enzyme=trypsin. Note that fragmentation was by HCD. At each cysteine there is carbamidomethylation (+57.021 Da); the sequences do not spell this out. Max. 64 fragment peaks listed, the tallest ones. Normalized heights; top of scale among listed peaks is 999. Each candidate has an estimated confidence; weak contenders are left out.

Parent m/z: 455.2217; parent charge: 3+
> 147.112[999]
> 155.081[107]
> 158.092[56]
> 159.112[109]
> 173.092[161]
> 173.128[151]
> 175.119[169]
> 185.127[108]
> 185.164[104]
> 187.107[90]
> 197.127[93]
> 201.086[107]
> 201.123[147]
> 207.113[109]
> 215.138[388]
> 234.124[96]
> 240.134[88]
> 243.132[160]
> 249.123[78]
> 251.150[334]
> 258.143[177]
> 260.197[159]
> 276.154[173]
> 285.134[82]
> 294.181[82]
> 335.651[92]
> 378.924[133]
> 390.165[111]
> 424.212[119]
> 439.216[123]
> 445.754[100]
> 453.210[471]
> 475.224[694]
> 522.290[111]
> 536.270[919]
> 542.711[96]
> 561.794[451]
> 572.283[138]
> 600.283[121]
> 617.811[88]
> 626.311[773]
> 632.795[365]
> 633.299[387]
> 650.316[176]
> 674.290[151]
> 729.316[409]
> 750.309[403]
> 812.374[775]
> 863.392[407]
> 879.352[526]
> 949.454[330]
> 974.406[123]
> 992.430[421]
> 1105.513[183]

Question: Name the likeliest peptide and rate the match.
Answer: VSDIHFEPYEK
Confidence: very high, 99%

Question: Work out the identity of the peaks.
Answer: y(1) 147.11; a(2) 159.11; b(2) 187.11; y(2)-H2O 258.14; y(2) 276.15; internal EPY 390.17; y(3) 439.22; internal SDIH 453.21; y(7)++ 475.22; y(4) 536.27; y(10)++ 632.80; y(10)++ isotope 633.30; y(6) 812.37